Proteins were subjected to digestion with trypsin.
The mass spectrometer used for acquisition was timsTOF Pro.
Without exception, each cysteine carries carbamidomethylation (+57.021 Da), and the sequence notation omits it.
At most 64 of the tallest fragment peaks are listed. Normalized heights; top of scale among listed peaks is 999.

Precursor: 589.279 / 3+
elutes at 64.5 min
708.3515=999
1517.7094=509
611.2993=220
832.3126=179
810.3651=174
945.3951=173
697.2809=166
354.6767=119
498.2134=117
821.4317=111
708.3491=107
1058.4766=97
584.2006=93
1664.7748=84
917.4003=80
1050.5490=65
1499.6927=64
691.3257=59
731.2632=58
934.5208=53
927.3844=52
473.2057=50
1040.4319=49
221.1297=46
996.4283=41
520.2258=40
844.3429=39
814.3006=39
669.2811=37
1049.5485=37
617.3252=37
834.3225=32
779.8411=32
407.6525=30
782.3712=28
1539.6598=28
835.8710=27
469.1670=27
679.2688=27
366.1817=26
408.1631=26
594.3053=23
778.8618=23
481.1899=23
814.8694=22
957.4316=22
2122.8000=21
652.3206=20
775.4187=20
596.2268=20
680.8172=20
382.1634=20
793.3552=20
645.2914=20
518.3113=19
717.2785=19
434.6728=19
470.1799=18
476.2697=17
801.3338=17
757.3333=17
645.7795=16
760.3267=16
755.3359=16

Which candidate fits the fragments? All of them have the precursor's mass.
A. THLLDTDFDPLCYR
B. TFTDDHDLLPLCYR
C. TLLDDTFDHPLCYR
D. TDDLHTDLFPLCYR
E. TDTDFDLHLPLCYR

Choose B, TFTDDHDLLPLCYR. Match counts for b and y ions: 6 for A, 14 for B, 6 for C, 6 for D and 9 for E.

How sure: secure
Assigned peaks: a2 = 221.1297 | y5 2+ = 354.6767 | b7-H2O 2+ = 407.6525 | int. TDDH = 469.1670 | b8 2+ = 473.2057 | y3-NH3 = 481.1899 | y3 = 498.2134 | y4 = 611.2993 | y5-NH3 = 691.3257 | y5 = 708.3491 | b6 = 717.2785 | b7-H2O = 814.3006 | y6 = 821.4317 | b7 = 832.3126 | a8 = 917.4003 | b8-H2O = 927.3844 | y7 = 934.5208 | b8 = 945.3951 | y8 = 1049.5485 | b9 = 1058.4766 | y12-H2O = 1499.6927 | y12 = 1517.7094 | y13 = 1664.7748